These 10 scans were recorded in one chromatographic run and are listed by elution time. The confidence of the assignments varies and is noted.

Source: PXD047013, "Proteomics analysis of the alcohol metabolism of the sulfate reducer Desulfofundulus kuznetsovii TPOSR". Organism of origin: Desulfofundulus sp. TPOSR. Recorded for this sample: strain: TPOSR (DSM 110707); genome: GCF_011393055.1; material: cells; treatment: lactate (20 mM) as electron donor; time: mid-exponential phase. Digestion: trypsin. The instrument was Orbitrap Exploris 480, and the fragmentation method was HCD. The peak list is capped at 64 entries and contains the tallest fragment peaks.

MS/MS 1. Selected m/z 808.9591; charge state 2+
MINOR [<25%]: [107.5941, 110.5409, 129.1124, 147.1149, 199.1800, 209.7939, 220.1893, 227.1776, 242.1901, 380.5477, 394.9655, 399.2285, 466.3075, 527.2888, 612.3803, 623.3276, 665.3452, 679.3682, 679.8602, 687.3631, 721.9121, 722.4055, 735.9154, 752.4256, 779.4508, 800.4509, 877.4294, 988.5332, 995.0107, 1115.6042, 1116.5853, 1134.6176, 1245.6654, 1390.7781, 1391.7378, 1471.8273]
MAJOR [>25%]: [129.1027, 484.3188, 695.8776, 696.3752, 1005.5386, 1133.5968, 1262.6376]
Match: LLKEQPEYK[+42.0106]EAVK
Confidence: moderate
Peak assignments: 129.10 = y1-H2O+; 147.11 = y1+; 199.18 = a2+; 227.18 = b2+; 242.19 = internal-LK; 466.31 = b4-H2O+; 484.32 = b4+; 612.38 = b5+; 687.36 = y11-NH3++; 695.88 = y11++; 696.38 = y11++ 13C; 800.45 = p-NH3++; 1005.54 = y8+; 1133.60 = y9+; 1262.64 = y10+

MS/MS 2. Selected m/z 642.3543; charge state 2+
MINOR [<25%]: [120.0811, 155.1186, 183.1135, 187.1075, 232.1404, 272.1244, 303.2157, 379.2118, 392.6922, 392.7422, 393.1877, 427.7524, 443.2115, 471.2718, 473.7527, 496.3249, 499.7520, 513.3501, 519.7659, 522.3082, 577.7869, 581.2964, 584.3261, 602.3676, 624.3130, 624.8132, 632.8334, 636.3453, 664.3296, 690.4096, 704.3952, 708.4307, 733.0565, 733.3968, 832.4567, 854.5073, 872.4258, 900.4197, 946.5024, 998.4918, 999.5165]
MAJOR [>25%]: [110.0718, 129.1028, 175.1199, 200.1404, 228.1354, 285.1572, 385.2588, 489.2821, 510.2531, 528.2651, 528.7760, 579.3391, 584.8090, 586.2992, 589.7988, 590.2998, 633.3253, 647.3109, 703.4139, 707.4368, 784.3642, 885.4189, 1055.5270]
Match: unidentified

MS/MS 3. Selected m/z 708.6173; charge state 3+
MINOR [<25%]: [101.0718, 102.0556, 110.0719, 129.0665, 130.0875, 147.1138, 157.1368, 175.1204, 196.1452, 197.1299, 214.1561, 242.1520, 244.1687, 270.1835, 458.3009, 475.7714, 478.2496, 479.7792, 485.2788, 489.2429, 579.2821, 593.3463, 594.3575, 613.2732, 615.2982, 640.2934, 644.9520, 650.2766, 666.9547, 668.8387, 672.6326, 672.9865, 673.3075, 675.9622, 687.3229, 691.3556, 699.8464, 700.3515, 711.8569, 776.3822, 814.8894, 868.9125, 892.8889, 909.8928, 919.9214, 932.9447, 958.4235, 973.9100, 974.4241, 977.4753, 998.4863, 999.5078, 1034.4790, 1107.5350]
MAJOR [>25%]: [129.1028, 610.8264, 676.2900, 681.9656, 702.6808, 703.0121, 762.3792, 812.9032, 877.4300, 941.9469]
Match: not identified

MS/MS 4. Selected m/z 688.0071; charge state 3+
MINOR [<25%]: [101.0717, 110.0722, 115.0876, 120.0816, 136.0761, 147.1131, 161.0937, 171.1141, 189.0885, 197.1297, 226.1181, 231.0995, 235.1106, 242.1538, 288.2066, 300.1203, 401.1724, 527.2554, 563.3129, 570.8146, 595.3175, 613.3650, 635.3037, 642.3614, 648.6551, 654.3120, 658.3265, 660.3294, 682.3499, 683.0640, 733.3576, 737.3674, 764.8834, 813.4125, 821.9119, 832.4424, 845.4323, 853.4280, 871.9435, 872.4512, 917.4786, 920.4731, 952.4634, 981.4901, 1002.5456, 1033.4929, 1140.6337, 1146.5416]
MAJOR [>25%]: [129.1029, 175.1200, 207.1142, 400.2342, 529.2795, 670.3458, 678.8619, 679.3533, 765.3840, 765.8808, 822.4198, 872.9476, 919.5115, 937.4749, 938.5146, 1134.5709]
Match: no reliable match

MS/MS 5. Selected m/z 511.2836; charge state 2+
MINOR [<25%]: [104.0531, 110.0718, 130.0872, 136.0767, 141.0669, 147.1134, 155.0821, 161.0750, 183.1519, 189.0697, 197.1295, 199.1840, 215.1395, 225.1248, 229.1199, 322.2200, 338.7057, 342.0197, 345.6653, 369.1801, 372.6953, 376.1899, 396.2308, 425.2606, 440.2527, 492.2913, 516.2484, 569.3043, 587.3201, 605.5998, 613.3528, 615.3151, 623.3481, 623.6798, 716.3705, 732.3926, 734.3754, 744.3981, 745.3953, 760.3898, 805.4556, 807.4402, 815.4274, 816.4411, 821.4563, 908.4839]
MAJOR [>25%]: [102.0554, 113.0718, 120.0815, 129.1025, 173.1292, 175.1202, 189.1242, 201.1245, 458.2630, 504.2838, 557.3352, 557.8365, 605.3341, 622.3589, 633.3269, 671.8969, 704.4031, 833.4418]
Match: TVKEFVEIG
Confidence: strong
Modifications: none | Formula: C47H76N10O15 | From protein: Creatinine amidohydrolase (SAMN02745219_03014, A0A1M6KZN3) | Residues: 225-233
Peak assignments: 102.06 = imm E; 120.08 = imm F; 173.13 = a2+; 189.12 = y2+; 201.12 = b2+; 376.19 = internal-EFV; 440.25 = b4-H2O+; 458.26 = b4+; 504.28 = internal-VKEF; 587.32 = b5-H2O+; 605.33 = b5+; 704.40 = b6+; 805.46 = a7+; 815.43 = b7-H2O+; 833.44 = b7+

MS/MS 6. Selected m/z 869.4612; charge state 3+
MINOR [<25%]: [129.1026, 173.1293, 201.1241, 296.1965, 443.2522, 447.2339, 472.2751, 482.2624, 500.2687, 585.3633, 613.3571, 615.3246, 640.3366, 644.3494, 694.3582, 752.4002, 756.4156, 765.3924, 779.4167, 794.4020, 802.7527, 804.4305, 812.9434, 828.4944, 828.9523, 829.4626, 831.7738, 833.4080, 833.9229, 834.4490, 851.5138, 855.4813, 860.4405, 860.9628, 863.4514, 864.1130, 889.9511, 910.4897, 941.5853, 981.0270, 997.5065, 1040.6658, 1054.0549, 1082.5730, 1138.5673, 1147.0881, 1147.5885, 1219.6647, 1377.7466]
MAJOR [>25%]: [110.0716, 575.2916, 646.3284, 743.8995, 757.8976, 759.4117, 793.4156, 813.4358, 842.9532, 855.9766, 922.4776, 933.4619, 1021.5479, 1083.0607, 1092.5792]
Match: unassigned

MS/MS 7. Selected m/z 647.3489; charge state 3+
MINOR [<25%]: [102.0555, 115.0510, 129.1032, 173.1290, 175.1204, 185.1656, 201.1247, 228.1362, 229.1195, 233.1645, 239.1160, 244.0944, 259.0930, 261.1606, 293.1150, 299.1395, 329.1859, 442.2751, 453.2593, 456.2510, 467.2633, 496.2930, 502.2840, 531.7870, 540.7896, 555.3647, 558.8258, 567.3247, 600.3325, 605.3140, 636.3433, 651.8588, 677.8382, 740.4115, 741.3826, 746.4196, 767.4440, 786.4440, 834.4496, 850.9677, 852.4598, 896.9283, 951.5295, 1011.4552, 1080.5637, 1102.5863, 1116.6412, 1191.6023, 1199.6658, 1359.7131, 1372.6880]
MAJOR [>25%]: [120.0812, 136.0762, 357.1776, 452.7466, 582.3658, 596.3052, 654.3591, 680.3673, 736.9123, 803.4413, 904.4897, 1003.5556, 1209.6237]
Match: IGGVADDLPPEFFPPLQK
Confidence: weak
Peak assignments: 102.06 = imm E; 120.08 = imm F; 129.10 = y1-H2O+; 228.14 = b3+; 582.37 = y5+; 600.33 = y10++; 741.38 = b8+; 1199.67 = y10+

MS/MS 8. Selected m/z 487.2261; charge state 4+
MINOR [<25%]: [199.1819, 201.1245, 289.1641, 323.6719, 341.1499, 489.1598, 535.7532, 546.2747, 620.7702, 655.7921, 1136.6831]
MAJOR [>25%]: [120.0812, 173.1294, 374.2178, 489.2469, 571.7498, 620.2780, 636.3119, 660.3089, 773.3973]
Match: HTLEEDGFFFSFQGER
Confidence: weak
Peak assignments: 120.08 = imm F; 489.25 = y4+; 636.31 = y5+; 655.79 = b11++

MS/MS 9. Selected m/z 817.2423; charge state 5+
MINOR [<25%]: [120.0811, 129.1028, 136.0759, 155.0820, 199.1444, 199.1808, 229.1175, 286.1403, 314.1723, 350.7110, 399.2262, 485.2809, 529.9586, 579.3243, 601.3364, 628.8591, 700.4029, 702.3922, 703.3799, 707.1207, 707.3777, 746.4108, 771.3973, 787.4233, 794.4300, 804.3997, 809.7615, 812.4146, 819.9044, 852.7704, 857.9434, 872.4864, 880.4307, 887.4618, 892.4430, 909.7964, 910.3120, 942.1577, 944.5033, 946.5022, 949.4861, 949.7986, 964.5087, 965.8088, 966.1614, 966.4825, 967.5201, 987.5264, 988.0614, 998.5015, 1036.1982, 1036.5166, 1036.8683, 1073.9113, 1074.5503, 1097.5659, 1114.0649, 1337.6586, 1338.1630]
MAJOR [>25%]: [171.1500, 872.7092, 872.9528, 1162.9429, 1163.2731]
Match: VVDLGIPGILLFGIPREKDETAREAYDDEGIVQQAVR
Confidence: weak
Peak assignments: 120.08 = imm F; 136.08 = imm Y; 171.15 = a2+; 199.14 = b2+; 314.17 = b3+; 350.71 = y6++; 601.34 = y5+; 700.40 = y6+; 892.44 = y23+++; 1097.57 = y10-NH3+; 1338.16 = y23++

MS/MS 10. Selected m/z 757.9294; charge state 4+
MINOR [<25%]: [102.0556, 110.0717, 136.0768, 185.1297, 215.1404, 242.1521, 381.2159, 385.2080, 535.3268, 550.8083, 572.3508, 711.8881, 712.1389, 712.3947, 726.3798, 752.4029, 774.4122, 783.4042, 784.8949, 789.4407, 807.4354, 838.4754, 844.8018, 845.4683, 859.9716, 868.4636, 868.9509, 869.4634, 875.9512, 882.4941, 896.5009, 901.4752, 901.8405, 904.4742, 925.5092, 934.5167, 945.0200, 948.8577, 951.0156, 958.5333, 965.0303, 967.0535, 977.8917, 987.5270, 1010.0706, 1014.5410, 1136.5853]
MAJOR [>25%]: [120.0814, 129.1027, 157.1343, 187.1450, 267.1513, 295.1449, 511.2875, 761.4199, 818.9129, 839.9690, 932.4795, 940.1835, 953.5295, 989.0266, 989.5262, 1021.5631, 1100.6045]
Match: not identified